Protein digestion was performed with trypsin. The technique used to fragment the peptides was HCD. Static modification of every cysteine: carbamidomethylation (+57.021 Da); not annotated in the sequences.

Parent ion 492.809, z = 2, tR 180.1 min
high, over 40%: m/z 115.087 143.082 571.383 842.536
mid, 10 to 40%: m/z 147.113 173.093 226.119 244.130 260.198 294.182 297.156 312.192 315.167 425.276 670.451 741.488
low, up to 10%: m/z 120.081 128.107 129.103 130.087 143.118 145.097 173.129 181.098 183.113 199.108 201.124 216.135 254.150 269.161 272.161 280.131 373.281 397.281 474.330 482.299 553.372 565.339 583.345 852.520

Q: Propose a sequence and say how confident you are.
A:
1) (+43.01)-VTAVPTLLK: 99%

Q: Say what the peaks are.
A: 147.113: y1 | 260.198: y2 | 373.281: y3 | 474.330: y4 | 571.383: y5 | 670.451: y6 | 741.488: y7 | 842.536: y8 | 143.082: b1 | 244.130: b2 | 315.167: b3 | 129.103: y1-H2O | 130.087: y1-NH3 | 553.372: y5-H2O | 226.119: b2-H2O | 297.156: b3-H2O | 115.087: a1 | 216.135: a2 | 145.097: int TA-CO | 173.093: int TA | 181.098: int PT-H2O | 199.108: int PT | 254.150: int TAV-H2O | 272.161: int TAV | 294.182: int PTL-H2O | 312.192: int PTL | 425.276: int PTLL

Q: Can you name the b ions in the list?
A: b1, b2 and b3.

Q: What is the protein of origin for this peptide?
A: Thioredoxin domain-containing protein 17 (TXNDC17, Q9BRA2), residues 90 to 98.

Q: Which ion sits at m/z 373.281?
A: You are looking at y3 at m/z 373.281, which corresponds to the last 3 residues (LLK), charge 1+.